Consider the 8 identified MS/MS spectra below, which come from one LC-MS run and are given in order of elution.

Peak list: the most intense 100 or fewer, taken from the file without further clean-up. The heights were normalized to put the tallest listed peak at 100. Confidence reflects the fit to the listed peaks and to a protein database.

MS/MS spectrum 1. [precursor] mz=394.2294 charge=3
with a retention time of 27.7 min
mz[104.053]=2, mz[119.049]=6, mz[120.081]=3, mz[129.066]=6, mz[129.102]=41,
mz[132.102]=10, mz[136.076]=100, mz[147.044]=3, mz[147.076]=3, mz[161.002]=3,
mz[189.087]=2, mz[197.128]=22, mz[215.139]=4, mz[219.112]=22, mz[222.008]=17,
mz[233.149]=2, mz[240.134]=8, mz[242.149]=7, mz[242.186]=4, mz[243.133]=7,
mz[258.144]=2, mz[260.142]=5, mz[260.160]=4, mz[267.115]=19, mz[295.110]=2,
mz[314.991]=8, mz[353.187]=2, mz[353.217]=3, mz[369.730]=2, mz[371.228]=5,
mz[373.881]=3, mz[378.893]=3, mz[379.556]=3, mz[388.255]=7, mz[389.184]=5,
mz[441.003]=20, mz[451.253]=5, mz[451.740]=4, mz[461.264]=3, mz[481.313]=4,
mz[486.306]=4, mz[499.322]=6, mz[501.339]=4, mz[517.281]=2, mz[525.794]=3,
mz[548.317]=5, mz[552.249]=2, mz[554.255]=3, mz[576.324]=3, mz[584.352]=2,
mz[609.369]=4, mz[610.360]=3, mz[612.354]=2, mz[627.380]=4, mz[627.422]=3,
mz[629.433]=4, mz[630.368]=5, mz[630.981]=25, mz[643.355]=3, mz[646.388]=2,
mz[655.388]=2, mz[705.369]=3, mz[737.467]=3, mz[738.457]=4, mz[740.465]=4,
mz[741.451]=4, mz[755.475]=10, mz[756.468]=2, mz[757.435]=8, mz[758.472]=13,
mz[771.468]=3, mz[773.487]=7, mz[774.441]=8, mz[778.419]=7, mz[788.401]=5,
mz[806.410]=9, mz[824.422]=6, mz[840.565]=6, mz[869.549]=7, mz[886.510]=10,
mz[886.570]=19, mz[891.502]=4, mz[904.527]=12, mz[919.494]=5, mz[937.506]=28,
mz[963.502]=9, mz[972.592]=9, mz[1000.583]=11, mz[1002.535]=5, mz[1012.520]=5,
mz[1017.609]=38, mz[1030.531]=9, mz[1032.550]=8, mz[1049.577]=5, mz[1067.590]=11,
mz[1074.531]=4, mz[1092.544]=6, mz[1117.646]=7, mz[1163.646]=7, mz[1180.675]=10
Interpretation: YMKEKLKQL [99%]
Taxon: Homo sapiens
Ions assigned:
imm(M): 104.05
y1: 132.10
imm(Y): 136.08
y2-H2O: 242.15
y2-NH3: 243.13
y2: 260.16
a2: 267.12
b2: 295.11
y3-NH3: 371.23
y3: 388.26
MKE internal: 389.18
b7^2: 461.26
KEKL internal: 499.32
y4: 501.34
MKEK internal: 517.28
b4: 552.25
y5: 629.43
y6-H2O: 740.47
y6-NH3: 741.45
y6: 758.47
y7-NH3: 869.55
y7: 886.57
y8-NH3: 1000.58
y8: 1017.61
b8-NH3: 1032.55
b8: 1049.58
p: 1180.68

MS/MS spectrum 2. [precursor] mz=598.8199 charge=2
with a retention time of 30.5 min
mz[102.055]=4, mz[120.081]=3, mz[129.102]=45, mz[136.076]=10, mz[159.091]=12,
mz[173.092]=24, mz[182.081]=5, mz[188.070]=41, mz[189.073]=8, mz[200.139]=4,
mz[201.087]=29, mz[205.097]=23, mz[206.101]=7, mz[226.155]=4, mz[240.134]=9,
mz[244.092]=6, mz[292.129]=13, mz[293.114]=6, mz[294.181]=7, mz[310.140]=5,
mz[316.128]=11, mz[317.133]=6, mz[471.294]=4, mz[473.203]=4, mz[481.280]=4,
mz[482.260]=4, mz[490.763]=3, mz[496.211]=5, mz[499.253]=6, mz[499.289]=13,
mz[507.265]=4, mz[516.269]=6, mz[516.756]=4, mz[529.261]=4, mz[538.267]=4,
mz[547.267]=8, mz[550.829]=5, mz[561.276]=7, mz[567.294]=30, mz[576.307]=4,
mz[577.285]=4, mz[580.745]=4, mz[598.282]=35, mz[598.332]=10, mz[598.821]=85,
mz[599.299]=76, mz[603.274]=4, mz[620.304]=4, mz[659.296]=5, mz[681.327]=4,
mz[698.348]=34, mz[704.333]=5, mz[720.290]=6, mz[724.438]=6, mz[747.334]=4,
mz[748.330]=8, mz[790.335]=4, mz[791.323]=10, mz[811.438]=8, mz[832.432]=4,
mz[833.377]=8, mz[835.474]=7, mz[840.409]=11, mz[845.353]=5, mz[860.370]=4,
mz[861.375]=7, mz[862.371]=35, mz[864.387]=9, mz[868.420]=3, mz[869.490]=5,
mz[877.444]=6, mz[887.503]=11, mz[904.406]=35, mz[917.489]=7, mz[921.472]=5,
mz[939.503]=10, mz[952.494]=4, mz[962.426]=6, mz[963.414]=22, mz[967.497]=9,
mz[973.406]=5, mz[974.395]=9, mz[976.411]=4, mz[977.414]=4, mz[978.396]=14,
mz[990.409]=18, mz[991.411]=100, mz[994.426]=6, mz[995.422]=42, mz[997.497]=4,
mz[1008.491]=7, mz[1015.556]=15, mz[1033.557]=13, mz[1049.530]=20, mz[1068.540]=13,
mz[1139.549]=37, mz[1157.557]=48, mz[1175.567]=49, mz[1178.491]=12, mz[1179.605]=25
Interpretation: KEQLPKYQY [90%]
Taxon: Homo sapiens
Ions assigned:
imm(E): 102.06
imm(Y): 136.08
y1: 182.08
b2-H2O: 240.13
y2-H2O: 292.13
y2-NH3: 293.11
y2: 310.14
a4: 471.29
y3: 473.20
b4-H2O: 481.28
b4-NH3: 482.26
b4: 499.29
p^2: 598.82
y5-NH3: 681.33
y5: 698.35
b6: 724.44
y6: 811.44
b7-H2O: 869.49
b7: 887.50
y7: 939.50
b8: 1015.56
y8: 1068.54

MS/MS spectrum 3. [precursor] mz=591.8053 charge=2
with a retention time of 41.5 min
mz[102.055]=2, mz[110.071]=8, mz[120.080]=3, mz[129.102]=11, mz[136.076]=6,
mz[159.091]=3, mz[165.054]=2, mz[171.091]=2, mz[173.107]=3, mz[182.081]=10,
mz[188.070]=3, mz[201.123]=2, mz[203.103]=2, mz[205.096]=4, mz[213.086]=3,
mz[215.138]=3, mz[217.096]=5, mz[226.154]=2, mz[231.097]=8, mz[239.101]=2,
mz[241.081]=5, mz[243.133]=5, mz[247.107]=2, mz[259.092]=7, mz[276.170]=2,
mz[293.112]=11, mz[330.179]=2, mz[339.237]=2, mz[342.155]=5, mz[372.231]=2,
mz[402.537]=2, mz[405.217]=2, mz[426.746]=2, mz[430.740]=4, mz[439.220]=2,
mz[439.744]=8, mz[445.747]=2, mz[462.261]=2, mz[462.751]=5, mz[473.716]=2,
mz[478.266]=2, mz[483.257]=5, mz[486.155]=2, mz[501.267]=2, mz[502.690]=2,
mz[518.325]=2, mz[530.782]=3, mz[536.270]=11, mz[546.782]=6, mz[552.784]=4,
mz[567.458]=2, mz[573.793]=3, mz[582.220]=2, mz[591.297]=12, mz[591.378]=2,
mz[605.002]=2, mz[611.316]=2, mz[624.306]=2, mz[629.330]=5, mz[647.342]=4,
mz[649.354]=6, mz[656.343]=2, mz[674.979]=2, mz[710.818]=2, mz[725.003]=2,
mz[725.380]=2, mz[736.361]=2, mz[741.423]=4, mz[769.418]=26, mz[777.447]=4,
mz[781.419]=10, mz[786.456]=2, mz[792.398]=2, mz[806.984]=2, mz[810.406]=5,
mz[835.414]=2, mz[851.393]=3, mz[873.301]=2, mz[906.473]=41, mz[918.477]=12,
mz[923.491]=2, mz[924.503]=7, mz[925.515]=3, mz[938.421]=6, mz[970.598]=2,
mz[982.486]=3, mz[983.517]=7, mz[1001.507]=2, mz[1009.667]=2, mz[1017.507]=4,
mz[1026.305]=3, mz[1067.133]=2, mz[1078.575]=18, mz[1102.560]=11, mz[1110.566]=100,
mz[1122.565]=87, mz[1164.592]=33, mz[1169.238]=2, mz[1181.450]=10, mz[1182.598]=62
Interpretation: EEFKLPKEY [90%]
Taxon: Homo sapiens
Ions assigned:
a1: 102.06
imm(F): 120.08
imm(Y): 136.08
y1: 182.08
a2: 231.10
b2-H2O: 241.08
b2: 259.09
y2-H2O: 293.11
y3: 439.22
b8^2: 501.27
y4: 536.27
b5-H2O: 629.33
b5: 647.34
y5: 649.35
y6: 777.45
b8-H2O: 983.52
p: 1182.60

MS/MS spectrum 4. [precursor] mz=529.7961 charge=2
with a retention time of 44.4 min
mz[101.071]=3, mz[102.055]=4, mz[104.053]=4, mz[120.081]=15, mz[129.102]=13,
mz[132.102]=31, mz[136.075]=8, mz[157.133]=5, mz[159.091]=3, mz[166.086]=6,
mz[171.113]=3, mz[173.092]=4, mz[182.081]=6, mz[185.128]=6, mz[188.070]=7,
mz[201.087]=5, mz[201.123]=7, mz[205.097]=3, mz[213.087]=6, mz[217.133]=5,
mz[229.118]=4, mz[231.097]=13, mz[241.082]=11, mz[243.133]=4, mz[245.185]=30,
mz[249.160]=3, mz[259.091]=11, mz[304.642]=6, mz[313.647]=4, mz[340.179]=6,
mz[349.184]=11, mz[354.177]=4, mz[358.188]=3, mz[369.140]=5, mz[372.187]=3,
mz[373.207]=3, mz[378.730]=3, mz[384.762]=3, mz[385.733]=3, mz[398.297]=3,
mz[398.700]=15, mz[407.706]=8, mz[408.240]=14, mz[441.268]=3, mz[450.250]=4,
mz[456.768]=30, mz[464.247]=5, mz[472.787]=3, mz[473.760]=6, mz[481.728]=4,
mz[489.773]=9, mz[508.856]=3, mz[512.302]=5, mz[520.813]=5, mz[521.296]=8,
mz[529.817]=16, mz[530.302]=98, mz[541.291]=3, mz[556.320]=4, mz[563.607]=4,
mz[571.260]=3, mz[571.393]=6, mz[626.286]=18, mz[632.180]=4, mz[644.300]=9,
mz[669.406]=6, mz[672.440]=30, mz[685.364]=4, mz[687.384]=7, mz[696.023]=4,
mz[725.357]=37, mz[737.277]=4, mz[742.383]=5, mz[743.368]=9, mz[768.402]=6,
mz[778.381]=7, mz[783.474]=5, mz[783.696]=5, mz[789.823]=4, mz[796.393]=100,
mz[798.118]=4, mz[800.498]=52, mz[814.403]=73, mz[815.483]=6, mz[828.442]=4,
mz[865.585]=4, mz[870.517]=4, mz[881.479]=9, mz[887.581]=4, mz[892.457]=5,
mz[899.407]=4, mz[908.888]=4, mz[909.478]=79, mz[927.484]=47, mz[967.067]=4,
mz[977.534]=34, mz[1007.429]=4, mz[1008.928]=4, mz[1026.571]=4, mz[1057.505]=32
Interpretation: EEQTRVALL [99%]
Taxon: Homo sapiens
Ions assigned:
imm(Q): 101.07
a1: 102.06
y1: 132.10
AL-CO internal: 157.13
VA internal: 171.11
AL internal: 185.13
a2: 231.10
b2-H2O: 241.08
y2: 245.19
b2: 259.09
b5-H2O^2: 313.65
b3-H2O: 369.14
b6^2: 372.19
b7-H2O^2: 398.70
b7^2: 407.71
b8^2: 464.25
y5: 571.39
b5-H2O: 626.29
b5: 644.30
y6: 672.44
b6-H2O: 725.36
b6: 743.37
y7-NH3: 783.47
b7-H2O: 796.39
y7: 800.50
b7: 814.40
b8-H2O: 909.48
b8: 927.48

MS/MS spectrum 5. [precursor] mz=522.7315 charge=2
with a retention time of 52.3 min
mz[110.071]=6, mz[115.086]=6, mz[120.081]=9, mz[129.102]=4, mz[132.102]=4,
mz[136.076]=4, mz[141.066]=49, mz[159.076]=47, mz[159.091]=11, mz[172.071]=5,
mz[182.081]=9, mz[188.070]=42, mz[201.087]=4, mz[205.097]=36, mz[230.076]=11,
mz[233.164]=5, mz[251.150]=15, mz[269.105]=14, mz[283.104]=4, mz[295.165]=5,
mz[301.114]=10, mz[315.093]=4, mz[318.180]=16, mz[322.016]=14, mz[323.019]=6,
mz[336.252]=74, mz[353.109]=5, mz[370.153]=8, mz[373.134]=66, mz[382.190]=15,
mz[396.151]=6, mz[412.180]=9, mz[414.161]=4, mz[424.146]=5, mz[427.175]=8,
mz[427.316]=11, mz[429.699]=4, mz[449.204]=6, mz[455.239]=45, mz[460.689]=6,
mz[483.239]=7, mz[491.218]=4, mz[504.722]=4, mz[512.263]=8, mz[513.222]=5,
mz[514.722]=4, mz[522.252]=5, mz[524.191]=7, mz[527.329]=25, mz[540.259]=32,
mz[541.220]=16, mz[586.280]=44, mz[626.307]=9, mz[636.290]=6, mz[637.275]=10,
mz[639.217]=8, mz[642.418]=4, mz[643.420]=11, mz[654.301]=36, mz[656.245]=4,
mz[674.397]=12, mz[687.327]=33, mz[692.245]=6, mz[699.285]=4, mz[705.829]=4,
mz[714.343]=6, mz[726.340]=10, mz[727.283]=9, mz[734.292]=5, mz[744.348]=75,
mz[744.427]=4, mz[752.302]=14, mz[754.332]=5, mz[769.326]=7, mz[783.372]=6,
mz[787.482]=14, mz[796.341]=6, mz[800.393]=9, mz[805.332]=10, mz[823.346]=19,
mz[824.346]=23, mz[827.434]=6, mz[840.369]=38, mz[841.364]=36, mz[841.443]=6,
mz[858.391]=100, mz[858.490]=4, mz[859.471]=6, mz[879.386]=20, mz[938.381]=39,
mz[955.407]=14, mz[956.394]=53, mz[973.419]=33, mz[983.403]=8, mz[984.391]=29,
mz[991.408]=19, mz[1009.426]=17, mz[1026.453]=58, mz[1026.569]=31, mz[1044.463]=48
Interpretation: ADNGTMHLW [99%]
Taxon: Homo sapiens
Ions assigned:
imm(H): 110.07
a2: 159.08
imm(W): 159.09
y1: 205.10
b3-H2O: 283.10
b3: 301.11
y2: 318.18
TMH internal: 370.15
MHL internal: 382.19
GTMH internal: 427.18
y7^2: 429.70
y3: 455.24
TMHL internal: 483.24
y4: 586.28
y5: 687.33
a7: 699.29
y6-H2O: 726.34
b7: 727.28
y6: 744.35
b8-NH3: 823.35
b8: 840.37
y7: 858.39
y8-H2O: 955.41
y8-NH3: 956.39
y8: 973.42

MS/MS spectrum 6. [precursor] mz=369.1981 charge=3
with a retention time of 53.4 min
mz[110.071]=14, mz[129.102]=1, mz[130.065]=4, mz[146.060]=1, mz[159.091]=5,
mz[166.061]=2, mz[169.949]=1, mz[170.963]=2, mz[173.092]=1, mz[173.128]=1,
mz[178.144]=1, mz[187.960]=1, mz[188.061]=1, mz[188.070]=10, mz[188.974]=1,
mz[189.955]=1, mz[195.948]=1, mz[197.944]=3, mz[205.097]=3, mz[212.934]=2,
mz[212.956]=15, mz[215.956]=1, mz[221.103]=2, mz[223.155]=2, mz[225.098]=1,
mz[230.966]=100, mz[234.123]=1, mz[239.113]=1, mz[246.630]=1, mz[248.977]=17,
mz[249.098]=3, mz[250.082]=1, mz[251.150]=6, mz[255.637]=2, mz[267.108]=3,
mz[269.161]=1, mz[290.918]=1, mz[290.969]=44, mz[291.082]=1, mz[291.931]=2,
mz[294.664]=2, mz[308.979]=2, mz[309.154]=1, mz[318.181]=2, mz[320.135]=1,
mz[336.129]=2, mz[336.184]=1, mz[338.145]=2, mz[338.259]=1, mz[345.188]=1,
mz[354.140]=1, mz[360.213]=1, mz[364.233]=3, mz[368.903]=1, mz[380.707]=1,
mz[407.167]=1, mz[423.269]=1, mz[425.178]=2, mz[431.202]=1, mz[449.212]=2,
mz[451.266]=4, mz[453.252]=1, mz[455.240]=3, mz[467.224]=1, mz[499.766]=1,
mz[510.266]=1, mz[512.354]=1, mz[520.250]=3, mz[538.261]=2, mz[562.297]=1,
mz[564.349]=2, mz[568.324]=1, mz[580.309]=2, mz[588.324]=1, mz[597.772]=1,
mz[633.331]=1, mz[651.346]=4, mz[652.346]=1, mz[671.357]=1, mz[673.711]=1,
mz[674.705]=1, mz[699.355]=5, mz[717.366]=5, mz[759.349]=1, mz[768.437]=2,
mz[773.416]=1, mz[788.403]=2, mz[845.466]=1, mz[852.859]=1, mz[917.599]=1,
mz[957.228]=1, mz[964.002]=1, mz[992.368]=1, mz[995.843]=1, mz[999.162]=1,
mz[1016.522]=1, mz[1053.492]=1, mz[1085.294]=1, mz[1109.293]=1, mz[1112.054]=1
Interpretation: EALHSLHIW [85%]
Taxon: Homo sapiens
Ions assigned:
imm(H): 110.07
imm(W): 159.09
a2: 173.09
y1: 205.10
y2: 318.18
y7^2: 453.25
y3: 455.24
a5: 510.27
b5-H2O: 520.25
b5: 538.26
y4: 568.32
b6-H2O: 633.33
b6: 651.35
b6 iso1: 652.35
b7: 788.40

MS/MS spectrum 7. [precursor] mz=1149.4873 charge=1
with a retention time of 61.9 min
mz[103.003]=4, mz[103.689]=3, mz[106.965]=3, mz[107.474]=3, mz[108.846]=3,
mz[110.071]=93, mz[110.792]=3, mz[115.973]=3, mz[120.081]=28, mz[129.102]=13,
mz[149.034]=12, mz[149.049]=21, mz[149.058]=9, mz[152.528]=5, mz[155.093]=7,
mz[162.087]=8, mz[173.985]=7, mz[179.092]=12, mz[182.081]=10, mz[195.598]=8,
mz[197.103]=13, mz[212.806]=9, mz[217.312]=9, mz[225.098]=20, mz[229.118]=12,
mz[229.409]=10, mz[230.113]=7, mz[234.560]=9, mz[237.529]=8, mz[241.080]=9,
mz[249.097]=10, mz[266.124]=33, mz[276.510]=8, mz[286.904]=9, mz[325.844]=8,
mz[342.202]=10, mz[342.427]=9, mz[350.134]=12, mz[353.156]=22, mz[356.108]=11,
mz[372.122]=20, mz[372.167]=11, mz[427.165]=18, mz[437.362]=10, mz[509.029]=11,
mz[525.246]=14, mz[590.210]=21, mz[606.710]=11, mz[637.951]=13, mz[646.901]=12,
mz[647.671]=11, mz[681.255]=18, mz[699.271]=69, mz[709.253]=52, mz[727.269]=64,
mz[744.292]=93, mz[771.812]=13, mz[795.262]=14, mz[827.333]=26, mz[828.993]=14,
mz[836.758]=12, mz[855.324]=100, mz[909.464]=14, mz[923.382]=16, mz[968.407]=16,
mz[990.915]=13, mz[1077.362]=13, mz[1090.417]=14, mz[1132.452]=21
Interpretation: [Gln->pyro-Glu]-QEDFSHQLY [99%]
Taxon: Homo sapiens
Ions assigned:
imm(H): 110.07
imm(F): 120.08
y1: 182.08
b2: 241.08
DFS internal: 350.13
SHQ internal: 353.16
b3: 356.11
FSH internal: 372.17
b5: 590.21
a6: 699.27
b6-H2O: 709.25
b6: 727.27
a7: 827.33
b7: 855.32
b8: 968.41
p-NH3: 1132.45

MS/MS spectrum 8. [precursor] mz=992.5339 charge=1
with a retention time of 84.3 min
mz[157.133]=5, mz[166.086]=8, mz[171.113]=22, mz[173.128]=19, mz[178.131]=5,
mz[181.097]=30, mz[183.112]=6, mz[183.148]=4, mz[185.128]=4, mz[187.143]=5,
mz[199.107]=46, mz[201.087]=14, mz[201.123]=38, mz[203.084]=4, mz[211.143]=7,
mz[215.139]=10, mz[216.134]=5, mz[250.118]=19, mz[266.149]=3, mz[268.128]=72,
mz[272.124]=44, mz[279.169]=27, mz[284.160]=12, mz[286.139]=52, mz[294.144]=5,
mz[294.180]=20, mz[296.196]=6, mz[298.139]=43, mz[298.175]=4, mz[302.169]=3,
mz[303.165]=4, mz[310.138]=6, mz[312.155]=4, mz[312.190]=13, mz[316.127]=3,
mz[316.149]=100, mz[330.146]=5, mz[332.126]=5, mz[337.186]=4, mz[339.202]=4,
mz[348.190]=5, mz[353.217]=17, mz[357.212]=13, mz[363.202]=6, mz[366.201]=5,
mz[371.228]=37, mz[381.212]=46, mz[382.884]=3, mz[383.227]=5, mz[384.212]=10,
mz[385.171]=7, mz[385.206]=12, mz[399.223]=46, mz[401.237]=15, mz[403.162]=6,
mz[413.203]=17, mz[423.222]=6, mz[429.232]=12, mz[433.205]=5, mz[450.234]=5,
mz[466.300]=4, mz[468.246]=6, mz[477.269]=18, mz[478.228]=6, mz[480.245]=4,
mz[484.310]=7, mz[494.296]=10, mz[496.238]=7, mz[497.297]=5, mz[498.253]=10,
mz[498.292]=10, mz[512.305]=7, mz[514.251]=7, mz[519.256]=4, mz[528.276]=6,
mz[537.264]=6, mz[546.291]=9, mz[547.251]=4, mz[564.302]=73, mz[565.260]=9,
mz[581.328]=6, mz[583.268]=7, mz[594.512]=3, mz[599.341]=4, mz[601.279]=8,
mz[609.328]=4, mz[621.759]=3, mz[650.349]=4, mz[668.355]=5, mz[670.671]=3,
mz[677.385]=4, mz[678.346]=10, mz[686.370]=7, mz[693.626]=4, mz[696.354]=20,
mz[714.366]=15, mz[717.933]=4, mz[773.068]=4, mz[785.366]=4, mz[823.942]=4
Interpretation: LSDLPTSLF [99%]
Taxon: Homo sapiens
Ions assigned:
y1: 166.09
a2: 173.13
b2: 201.12
PTS-H2O internal: 268.13
y2: 279.17
TSL-H2O internal: 284.16
PTS internal: 286.14
LPT-H2O internal: 294.18
TSL internal: 302.17
LPT internal: 312.19
b3: 316.15
y3-H2O: 348.19
y3: 366.20
LPTS internal: 399.22
a4: 401.24
SDLP internal: 413.20
b4: 429.23
y5-H2O: 546.29
y5: 564.30
b6-H2O: 609.33
y6: 677.39
a7: 686.37
b7-H2O: 696.35
b7: 714.37

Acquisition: Sample source (organism): Homo sapiens. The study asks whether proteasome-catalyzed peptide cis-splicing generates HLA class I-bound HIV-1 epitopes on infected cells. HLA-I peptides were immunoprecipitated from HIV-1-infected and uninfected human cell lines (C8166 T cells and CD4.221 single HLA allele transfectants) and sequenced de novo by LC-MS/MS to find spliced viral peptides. The sample: strain: C8166; material: T cell line cells; treatment: HIV-1 IIIB infection; extract: HLA class I-bound peptides (W6/32 immunoprecipitation). These are peptides measured without any protease digest. The experiment used Orbitrap Fusion Lumos as its mass spectrometer.